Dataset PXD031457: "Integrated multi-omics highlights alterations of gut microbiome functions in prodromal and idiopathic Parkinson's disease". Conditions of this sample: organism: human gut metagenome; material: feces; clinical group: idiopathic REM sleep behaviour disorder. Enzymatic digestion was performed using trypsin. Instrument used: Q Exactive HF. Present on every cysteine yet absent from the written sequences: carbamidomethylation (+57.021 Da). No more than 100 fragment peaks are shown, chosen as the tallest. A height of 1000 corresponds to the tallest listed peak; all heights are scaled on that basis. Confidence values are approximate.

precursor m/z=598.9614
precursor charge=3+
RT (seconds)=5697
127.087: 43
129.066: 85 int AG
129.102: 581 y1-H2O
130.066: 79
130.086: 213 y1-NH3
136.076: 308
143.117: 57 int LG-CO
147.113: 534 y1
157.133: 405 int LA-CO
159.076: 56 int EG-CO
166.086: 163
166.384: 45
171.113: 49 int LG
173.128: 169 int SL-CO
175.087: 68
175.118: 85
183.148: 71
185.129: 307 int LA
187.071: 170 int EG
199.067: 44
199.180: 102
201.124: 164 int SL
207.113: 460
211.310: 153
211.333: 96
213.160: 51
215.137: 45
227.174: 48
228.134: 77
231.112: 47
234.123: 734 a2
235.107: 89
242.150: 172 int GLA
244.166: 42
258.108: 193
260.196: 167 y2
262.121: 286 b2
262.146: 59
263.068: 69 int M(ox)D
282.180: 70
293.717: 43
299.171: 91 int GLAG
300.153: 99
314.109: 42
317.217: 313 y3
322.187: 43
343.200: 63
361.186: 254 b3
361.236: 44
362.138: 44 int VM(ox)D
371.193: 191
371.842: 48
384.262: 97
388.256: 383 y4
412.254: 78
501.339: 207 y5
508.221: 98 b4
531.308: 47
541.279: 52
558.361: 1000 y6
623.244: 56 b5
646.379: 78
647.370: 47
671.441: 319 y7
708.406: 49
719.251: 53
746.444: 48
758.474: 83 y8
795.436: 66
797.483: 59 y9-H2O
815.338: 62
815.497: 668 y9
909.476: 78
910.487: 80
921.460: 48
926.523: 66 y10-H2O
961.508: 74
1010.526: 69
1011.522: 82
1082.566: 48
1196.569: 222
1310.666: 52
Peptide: NFVM(ox)DNNEGSLGLAGLK
Reliability: 99%
PTMs: oxidation on M4
Monoisotopic mass: 1793.8618 Da
Explained intensity: 64%
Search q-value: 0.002
Measured neutral mass: 1793.862 Da